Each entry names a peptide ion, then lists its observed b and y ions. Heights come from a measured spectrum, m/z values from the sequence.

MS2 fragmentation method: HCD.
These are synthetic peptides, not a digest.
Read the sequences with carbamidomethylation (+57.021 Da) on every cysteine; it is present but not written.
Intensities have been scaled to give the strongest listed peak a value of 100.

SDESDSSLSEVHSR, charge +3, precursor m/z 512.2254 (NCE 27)
175.119	6	y1
203.066	81	b2
249.643	3	y4²⁺
262.151	11	y2
314.164	3	y5²⁺
332.109	20	b3
357.680	12	y6²⁺
399.210	22	y3
414.222	15	y7²⁺
457.738	23	y8²⁺
498.278	20	y4
501.254	50	y9²⁺
534.168	3	b5
558.768	40	y10²⁺
602.284	100	y11²⁺
627.321	16	y5
666.805	65	y12²⁺
714.353	63	y6
724.318	13	y13²⁺
827.437	20	y7
914.469	15	y8
1001.501	6	y9

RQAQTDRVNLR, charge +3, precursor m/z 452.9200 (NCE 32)
175.119	57	y1
285.167	17	b2
288.203	7	y2
329.211	100	y5²⁺
356.204	30	b3
386.725	9	y6²⁺
402.246	41	y3
428.723	35	b7²⁺
484.263	33	b4
501.314	46	y4
535.279	59	b9²⁺
536.797	38	y9²⁺
585.310	7	b5
591.821	26	b10²⁺
600.826	75	y10²⁺
700.337	43	b6

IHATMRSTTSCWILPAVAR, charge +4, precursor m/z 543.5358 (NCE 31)
175.119	6	y1
251.150	14	b2
257.161	27	y5²⁺
313.703	3	y6²⁺
322.187	3	b3
345.224	6	y3
416.262	12	y4
478.220	2	b12³⁺
500.256	3	b9²⁺
513.314	100	y5
543.300	13	y9²⁺
543.772	6	b10²⁺
623.787	31	b11²⁺
626.398	25	y6
716.827	20	b12²⁺
739.482	4	y7
773.369	4	b13²⁺
1086.536	2	b10
1246.567	8	b11
1432.646	2	b12

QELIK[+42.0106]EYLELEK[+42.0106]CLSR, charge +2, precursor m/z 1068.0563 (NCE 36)
175.119	10	y1
258.108	78	b2
262.151	8	y2
371.193	94	b3
484.277	15	b4
535.266	37	y4
705.371	58	y5
834.414	41	y6
947.498	87	y7
1076.541	63	y8
1189.625	76	y9
1352.688	100	y10
1481.730	94	y11
1651.836	84	y12
1764.920	11	y13